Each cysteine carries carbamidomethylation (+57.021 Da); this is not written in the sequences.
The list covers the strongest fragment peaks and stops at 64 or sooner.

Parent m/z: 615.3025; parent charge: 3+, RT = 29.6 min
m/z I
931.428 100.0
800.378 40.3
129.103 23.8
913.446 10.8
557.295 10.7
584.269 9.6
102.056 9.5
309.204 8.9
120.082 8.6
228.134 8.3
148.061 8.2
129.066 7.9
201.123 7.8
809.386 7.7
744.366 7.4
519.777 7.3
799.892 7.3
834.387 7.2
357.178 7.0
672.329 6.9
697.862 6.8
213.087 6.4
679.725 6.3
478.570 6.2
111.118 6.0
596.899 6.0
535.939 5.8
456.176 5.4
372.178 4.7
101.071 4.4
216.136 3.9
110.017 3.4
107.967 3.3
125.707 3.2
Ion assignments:
mz,ion
101.071,a2
102.056,E immonium
129.066,b2
148.061,y1
201.123,internal-SL
213.087,internal-PD
216.136,internal-KS
228.134,b3
357.178,b4
372.178,internal-EEL
456.176,internal-PDEN
584.269,internal-PDENK
744.366,y13++
799.892,y14-H2O++
800.378,b8
834.387,y7
931.428,y8
Peptide matches: {"GAVEGKEELPDENKSLE": "90%"}
PTMs: none; Chemical formula: C77H126N20O32; Bonds covered: 7 of 16; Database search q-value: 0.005; From protein: Caveolae-associated protein 2 (CAVIN2, O95810); Location: 178-194; Protein's organism: Homo sapiens; Order not fixed by the main ion series: G1-A2, G5-E8, D11-L16

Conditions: Taxon: Homo sapiens. Recorded for this sample: material: serum. Protease digestion: not performed. Instrument = Q Exactive.